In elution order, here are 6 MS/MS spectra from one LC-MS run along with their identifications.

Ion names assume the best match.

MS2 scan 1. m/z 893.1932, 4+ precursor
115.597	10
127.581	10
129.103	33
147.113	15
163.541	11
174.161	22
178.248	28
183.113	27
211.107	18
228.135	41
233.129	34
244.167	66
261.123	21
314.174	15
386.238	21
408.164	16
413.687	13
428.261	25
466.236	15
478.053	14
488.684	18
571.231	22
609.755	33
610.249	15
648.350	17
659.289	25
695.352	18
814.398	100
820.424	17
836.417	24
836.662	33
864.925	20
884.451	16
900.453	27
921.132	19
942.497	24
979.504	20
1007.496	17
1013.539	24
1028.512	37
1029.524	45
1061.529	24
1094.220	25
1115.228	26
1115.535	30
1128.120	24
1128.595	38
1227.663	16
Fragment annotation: y1 +K (147.113) | y2 +P (244.167) | y4 +AA (386.238) | y8 (814.398) | y9 +K (942.497) | y10 +S (1029.524) | y11 +V (1128.595) | y12 +V (1227.663) | y17++ (900.453) | y19++ +IL (1013.539) | y25+++ (921.132) | y30++++ (836.417) | y31++++ +N (864.925) | b2 +IN (228.135) | y1-H2O (129.103) | b2-NH3 (211.107) | internal-LAE (314.174) | y30++++ isotope (836.662)
Rank 1: INPYM[+15.9949]SSPC[+57.0215]HIEVILAEKEDVVSKPTDDAAPK
P(correct): 0.90
Bonds covered: 13 of 31 | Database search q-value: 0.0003 | Protein: Large ribosomal subunit protein uL22 (rpl-17, Q9BL19) | Position in protein: 138-169

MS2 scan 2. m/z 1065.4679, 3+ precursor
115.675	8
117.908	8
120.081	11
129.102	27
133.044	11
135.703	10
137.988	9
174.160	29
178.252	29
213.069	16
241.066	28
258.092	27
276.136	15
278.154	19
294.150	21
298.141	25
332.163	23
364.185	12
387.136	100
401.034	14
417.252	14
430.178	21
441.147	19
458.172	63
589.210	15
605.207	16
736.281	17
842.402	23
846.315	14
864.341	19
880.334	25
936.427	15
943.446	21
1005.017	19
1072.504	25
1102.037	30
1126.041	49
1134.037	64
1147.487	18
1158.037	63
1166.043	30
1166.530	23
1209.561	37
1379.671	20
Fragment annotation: y2 +MK (278.154) | y7 (842.402) | y8 +T (943.446) | y9 +E (1072.504) | y10 +H (1209.561) | y12 +GI (1379.671) | y21++ (1158.037) | b2 +C[+57.0215]P (258.092) | b3 +E (387.136) | b4 +A (458.172) | b5 +M[+15.9949] (605.207) | b7 +FQ (880.334) | y1-H2O (129.102) | y21-CH4SO++ (1126.041) | b10-CH4SO (1147.487) | a1 (133.044) | a4 (430.178) | internal-FQ (276.136) | internal-PEA (298.141) | internal-PSF (332.163) | imm F (120.081)
Rank 1: C[+57.0215]PEAM[+15.9949]FQPSFLGM[+15.9949]ESAGIHETSYNSIMK
P(correct): 0.90
Bonds covered: 11 of 27 | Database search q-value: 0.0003 | Protein: Actin-1 (act-1, P0DM41) | Position in protein: 258-285

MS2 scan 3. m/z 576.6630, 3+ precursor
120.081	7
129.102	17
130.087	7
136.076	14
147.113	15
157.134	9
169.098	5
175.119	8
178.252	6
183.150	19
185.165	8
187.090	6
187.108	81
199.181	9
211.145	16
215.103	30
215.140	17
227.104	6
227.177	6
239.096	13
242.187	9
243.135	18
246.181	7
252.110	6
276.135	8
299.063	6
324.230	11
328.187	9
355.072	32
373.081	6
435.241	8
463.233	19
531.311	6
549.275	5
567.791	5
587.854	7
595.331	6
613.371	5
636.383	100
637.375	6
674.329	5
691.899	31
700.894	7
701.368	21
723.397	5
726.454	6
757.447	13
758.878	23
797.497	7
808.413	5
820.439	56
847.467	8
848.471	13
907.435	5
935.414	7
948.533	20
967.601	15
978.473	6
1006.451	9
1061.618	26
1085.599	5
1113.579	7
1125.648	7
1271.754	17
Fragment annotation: y1 +K (147.113) | y2 +V (246.181) | y4 +WY (595.331) | y6 +PQ (820.439) | y7 +K (948.533) | y8 +L (1061.618) | y8++ (531.311) | y9++ +I (587.854) | y10 +P (1271.754) | y10++ (636.383) | y11++ +E (700.894) | y12++ +I (757.447) | b2 +DV (215.103) | b3 +I (328.187) | y1-H2O (129.102) | y1-NH3 (130.087) | y11-H2O++ (691.899) | a2 (187.108) | internal-PI-CO (183.150) | internal-IL-CO (199.181) | internal-PI (211.145) | internal-IE-CO (215.140) | internal-EP (227.104) | internal-IL (227.177) | internal-LK (242.187) | internal-IE (243.135) | internal-PIL (324.230) | internal-PQWYV (674.329) | imm Y (136.076)
Rank 1: DVIEPILKPQWYVK
P(correct): 0.99
Bonds covered: 10 of 13 | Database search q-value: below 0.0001 | Protein: Valine--tRNA ligase (glp-4, Q9U1Q4) | Position in protein: 450-463

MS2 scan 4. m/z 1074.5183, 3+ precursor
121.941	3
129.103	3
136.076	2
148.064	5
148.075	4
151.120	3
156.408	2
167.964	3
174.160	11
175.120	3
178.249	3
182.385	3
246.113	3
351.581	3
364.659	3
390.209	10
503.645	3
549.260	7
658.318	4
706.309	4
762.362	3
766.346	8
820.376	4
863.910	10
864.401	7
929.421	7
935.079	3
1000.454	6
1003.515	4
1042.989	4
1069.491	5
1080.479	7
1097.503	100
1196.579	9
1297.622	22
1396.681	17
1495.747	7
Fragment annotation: y1 +R (175.120) | y3 +SQ (390.209) | y6 +FND (766.346) | y7 +Y (929.421) | y8 +A (1000.454) | y9 +P (1097.503) | y9++ (549.260) | y10 +V (1196.579) | y11 +T (1297.622) | y12 +V (1396.681) | y13 +V (1495.747) | b6 (706.309) | b9 +SYL (1069.491) | b16++ (863.910) | y9-NH3 (1080.479) | b14-H2O++ (762.362) | imm Y (136.076)
Rank 1: M[+15.9949]KETAESYLGTTVNNAVVTVPAYFNDSQR
P(correct): 0.90
Bonds covered: 12 of 28 | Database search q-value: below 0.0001 | Protein: Heat shock protein hsp-6 (hsp-6, P11141) | Position in protein: 152-180

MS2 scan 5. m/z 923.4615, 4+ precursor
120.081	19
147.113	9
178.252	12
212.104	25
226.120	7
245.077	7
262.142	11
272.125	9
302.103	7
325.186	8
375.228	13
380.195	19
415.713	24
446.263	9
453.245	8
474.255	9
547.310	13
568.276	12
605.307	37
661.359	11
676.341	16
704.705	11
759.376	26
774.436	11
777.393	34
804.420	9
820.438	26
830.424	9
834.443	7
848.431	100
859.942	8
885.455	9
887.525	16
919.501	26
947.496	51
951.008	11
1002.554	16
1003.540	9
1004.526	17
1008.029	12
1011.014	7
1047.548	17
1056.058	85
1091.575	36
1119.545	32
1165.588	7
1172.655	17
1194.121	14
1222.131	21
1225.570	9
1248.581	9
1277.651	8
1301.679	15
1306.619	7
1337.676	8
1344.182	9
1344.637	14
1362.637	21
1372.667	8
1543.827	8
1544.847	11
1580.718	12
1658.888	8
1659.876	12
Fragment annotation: y1 +K (147.113) | y2 +D (262.142) | y3 +I (375.228) | y4 +A (446.263) | y5 +T (547.310) | y6 +N (661.359) | y7 +L (774.436) | y8 +L (887.525) | y9 +D (1002.554) | y11 +GL (1172.655) | y12 +E (1301.679) | y14 +NK (1543.827) | y15 +D (1658.888) | y19++ (1056.058) | y20++ +A (1091.575) | y23++ +GGF (1222.131) | y25++ +DE (1344.182) | y26++ +G (1372.667) | b5 (605.307) | b6 +A (676.341) | b7 +T (777.393) | b8 +A (848.431) | b9 +V (947.496) | b9++ (474.255) | b10 +G (1004.526) | b11 +D (1119.545) | b12 +E (1248.581) | b14 +GG (1362.637) | b16 +FA (1580.718) | y16-NH3++ (885.455) | y19-NH3++ (1047.548) | y24-H2O++ (1277.651) | b7-H2O (759.376) | b7-H2O++ (380.195) | b8-H2O (830.424) | b8-H2O++ (415.713) | b14-H2O (1344.637) | a8 (820.438) | a9 (919.501) | internal-PN (212.104) | internal-DE (245.077) | internal-VGD (272.125) | internal-PNI (325.186) | internal-PNIQ (453.245) | internal-PNIQD (568.276) | imm F (120.081)
Rank 1: RYGLDATAVGDEGGFAPNIQDNKEGLDLLNTAIDK
P(correct): 0.99
Bonds covered: 24 of 34 | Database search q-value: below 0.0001 | Protein: Enolase (enol-1, Q27527) | Position in protein: 199-233

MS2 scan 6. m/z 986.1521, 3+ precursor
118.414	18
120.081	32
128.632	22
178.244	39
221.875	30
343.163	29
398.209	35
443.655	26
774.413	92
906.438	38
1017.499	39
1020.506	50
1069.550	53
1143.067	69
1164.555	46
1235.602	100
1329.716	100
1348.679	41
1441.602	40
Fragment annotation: y8 (774.413) | y10 +NE (1017.499) | y11 +F (1164.555) | y12 +A (1235.602) | y13 +I (1348.679) | y18++ (906.438) | y22++ (1069.550) | y23++ +F (1143.067) | internal-GGID (343.163) | imm F (120.081)
Rank 1: ESGGIDLFVGGIGPDGHIAFNEPGSSLASR
P(correct): 0.90
Bonds covered: 8 of 29 | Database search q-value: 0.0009 | Protein: Glucosamine-6-phosphate deaminase (T03F6.3, Q9XVJ2) | Position in protein: 126-155

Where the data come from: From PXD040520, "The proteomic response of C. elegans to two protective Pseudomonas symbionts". Organism(s): Caenorhabditis elegans. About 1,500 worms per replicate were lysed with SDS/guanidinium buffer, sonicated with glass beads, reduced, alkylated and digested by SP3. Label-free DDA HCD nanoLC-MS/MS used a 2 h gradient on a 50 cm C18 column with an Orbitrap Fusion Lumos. Experimental condition: material: whole body; genotype: wild type; treatment: Escherichia coli OP50 (control); time: 12 h post L4 (young adult); medium: peptone-free medium plates. Digestion was done with trypsin. The measurements used Orbitrap Fusion Lumos as the mass spectrometer and HCD for fragmentation.